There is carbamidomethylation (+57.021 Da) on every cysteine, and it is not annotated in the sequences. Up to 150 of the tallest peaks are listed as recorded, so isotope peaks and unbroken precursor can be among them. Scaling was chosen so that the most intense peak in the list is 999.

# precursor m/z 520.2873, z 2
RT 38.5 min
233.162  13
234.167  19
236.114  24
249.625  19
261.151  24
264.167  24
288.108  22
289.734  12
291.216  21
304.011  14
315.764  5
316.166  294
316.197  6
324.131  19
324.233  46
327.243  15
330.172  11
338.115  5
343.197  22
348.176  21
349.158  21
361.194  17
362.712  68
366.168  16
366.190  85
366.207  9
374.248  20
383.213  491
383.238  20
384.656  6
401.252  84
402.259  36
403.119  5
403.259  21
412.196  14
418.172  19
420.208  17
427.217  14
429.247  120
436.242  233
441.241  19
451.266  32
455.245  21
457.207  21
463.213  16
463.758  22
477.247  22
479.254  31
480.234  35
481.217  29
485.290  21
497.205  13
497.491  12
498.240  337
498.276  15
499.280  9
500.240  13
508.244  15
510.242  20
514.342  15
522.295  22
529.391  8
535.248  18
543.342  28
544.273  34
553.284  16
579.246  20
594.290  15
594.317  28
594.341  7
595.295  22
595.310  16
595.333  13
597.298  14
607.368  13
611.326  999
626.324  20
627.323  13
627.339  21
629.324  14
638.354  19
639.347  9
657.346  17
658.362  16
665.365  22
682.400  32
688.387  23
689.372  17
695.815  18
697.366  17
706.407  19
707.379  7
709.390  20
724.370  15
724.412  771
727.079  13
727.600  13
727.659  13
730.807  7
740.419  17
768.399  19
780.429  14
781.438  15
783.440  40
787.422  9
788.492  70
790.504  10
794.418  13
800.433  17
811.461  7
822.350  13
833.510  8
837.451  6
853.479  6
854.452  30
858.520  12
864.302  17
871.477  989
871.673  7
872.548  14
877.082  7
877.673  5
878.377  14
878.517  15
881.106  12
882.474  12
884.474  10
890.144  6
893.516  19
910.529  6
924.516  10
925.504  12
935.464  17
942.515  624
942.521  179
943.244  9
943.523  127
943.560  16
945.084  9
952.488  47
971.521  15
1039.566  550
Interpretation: PAFLLDHAR 99%
Mass error: -1.0 ppm
Matched intensity: 74%
Bond coverage: 7 of 8
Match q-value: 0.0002
Source protein: N-succinylarginine dihydrolase 1 (astB1, Q9AAL4)
Location: 372-380
Organism: Caulobacter vibrioides
Cleavage: one end was not made by the enzyme
Explained peaks: 611.326 (y5); 871.477 (y7); 724.412 (y6); 942.515 (y8); 1039.566 (parent); 383.213 (y3); 498.240 (y4); 316.166 (b3); 436.242 (y7(2+)); 943.523 (y8+i); 429.247 (b4); 366.190 (y3-NH3); 401.252 (a4); 362.712 (y6(2+)); 402.259 (a4+i); 480.234 (y4-H2O); 854.452 (y7-NH3); 481.217 (y4-NH3); 403.259 (a4+2i); 249.625 (y4(2+)); 324.131 (DHA internal); 706.407 (y6-H2O); 794.418 (b7); 639.347 (b6-H2O); 707.379 (y6-NH3)

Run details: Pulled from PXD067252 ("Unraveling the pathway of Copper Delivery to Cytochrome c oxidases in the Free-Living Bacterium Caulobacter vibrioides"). Sample: Caulobacter vibrioides NA1000. Conditions of this sample: strain: NA1000; material: whole cells. Peptides were produced with trypsin as the protease. Run on timsTOF Pro.